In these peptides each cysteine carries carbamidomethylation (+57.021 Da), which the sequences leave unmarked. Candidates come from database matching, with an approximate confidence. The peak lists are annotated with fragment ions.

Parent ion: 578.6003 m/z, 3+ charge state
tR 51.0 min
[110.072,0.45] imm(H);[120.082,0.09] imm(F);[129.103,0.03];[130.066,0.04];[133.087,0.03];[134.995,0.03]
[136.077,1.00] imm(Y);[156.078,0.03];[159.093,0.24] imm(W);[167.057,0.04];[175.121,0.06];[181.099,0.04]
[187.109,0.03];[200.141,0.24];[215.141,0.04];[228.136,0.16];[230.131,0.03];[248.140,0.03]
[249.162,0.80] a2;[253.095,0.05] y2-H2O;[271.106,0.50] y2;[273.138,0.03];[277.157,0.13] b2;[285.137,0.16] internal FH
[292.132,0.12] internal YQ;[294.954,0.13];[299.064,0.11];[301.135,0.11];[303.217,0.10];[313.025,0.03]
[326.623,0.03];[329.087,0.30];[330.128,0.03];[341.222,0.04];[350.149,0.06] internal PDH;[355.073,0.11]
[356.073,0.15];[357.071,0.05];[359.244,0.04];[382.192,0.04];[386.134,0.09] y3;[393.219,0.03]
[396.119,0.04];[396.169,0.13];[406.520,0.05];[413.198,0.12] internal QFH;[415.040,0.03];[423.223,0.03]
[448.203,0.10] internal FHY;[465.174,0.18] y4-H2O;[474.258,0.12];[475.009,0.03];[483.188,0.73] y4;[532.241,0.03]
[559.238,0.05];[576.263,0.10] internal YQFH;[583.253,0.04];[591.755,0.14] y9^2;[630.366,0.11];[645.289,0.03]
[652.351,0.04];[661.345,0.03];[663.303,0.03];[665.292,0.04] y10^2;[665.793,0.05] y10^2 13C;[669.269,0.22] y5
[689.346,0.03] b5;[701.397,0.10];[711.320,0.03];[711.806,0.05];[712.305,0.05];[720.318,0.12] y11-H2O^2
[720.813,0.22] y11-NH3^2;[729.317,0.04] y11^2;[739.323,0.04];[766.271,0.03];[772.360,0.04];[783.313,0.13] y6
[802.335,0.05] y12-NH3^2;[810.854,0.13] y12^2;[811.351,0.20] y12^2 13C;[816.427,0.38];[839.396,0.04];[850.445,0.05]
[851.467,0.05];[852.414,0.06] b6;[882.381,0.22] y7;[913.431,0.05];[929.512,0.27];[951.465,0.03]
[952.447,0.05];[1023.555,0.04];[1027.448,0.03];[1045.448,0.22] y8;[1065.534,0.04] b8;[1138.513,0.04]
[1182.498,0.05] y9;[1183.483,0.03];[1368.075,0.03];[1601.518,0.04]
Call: LYQFHYVNWPDHD
How sure: very high
Modifications: none | Calculated mass: 1732.7634 Da | Precursor mass error: +9.0 ppm | Intensity explained: 61% | Bond coverage: 11 of 12 | Protein match: Tyrosine-protein phosphatase non-receptor type 12 (PTPN12, Q05209) | Measured neutral mass: 1732.779 Da | Order not shown by the fragments: H12-D13

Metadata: The specimen is from Homo sapiens. Method used for fragmentation: HCD.